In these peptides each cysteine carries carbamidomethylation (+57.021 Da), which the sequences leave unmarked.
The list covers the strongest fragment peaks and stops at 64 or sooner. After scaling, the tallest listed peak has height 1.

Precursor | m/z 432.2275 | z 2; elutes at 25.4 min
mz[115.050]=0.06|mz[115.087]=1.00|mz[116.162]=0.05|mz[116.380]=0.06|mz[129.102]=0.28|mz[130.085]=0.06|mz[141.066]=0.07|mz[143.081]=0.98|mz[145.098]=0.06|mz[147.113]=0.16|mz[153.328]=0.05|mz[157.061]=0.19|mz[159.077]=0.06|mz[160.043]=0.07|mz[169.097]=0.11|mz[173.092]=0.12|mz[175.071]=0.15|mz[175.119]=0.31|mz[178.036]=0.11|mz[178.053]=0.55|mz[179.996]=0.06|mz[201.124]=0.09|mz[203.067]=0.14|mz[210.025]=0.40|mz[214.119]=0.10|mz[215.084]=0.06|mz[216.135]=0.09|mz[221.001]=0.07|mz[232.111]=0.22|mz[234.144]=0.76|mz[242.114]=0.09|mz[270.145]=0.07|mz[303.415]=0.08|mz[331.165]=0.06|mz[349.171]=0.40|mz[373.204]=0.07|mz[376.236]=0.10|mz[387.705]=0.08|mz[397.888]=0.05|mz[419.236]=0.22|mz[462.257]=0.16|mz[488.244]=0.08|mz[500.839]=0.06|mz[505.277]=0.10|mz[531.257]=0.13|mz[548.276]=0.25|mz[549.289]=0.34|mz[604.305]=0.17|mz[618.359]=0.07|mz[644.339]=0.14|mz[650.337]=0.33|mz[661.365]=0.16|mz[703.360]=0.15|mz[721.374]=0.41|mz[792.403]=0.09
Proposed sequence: AAATSLN(deam)SK, very strong
Calculated mass: 862.4396 Da
Matched intensity: 58%
Residues whose order the peaks leave open: none
Fragment ions: 115.087 [a2] | 129.102 [y1-H2O] | 130.085 [y1-NH3] | 143.081 [b2] | 145.098 [int(AT-CO)] | 147.113 [y1] | 173.092 [int(AT)] | 175.071 [int(N(deam)S-CO)] | 201.124 [int(SL)] | 203.067 [int(N(deam)S)] | 214.119 [b3] | 216.135 [y2-H2O] | 234.144 [y2] | 331.165 [y3-H2O] | 349.171 [y3] | 387.705 [y8-H2O++] | 462.257 [y4] | 549.289 [y5] | 650.337 [y6] | 703.360 [y7-H2O] | 721.374 [y7] | 792.403 [y8]

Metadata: The proteins underwent trypsin digestion. The instrument was Q Exactive, and the fragmentation method was HCD.